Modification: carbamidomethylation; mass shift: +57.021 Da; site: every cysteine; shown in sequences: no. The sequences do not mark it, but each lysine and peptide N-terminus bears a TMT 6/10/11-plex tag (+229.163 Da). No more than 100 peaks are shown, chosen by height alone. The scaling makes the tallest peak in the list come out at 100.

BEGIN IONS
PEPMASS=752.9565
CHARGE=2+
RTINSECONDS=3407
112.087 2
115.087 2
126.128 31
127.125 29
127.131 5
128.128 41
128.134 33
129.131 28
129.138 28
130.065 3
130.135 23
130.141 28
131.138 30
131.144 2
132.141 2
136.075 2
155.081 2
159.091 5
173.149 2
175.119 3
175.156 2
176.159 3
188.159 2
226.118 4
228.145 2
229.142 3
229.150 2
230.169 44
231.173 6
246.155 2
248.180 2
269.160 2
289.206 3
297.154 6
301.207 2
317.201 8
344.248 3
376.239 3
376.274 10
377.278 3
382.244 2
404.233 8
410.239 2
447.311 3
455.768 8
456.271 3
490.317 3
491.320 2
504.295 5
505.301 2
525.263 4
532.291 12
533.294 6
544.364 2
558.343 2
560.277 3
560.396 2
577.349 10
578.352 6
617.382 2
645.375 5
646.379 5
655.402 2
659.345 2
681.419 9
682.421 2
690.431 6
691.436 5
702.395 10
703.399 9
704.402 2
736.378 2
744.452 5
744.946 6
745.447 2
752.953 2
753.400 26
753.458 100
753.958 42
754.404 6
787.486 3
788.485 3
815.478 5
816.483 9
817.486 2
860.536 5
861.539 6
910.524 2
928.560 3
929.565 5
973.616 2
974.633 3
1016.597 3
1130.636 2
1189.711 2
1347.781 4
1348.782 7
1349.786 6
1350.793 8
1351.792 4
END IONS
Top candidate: SSQLGIISNK [0.99]
Elemental formula: C60[13C]8H119N15[15N]2O20 | Precursor error: -2.8 ppm | Matched intensity: 57% | Backbone bonds with an ion: 9 of 9 | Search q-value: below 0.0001 | Protein match: Nonsense-mediated mRNA decay factor SMG7 (Smg7, Q5RJH6) | Protein positions: 123-132 | Neutral mass: 1503.898 Da | Order taken from the database: none
Ion assignments: 376.274 y1; 490.317 y2; 577.349 y3; 690.431 y4; 860.536 y6; 973.616 y7; 317.201 b1; 404.233 b2; 532.291 b3; 645.375 b4; 702.395 b5; 815.478 b6; 928.560 b7; 289.206 a1; 376.239 a2; 504.295 a3; 617.382 a4; 787.486 a6; 752.953 prec 2+; 230.169 cleaved tag; 126.128 tag reporter; 127.125 tag reporter; 127.131 tag reporter; 128.128 tag reporter; 128.134 tag reporter; 129.131 tag reporter; 129.138 tag reporter; 130.135 tag reporter; 130.141 tag reporter; 131.138 tag reporter; 131.144 tag reporter; 132.141 tag reporter isotope; 231.173 cleaved tag isotope; 377.278 y1 isotope; 491.320 y2 isotope; 505.301 a3 isotope; 533.294 b3 isotope; 578.352 y3 isotope; 691.436 y4 isotope; 703.399 b5 isotope; 704.402 b5 2nd isotope; 788.485 a6 isotope

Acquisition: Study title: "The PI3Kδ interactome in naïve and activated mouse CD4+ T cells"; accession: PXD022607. The sample comes from Mus musculus. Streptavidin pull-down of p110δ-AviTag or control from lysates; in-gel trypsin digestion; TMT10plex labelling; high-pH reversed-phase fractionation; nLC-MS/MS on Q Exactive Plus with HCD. Sample conditions: material: CD4+ T cell blasts; extract: streptavidin affinity purification; mixed: p110δ-AviTag vs control pull-down, unstimulated vs TCR-stimulated. Proteins were digested with trypsin. MS2 spectra: HCD, acquired on Q Exactive Plus.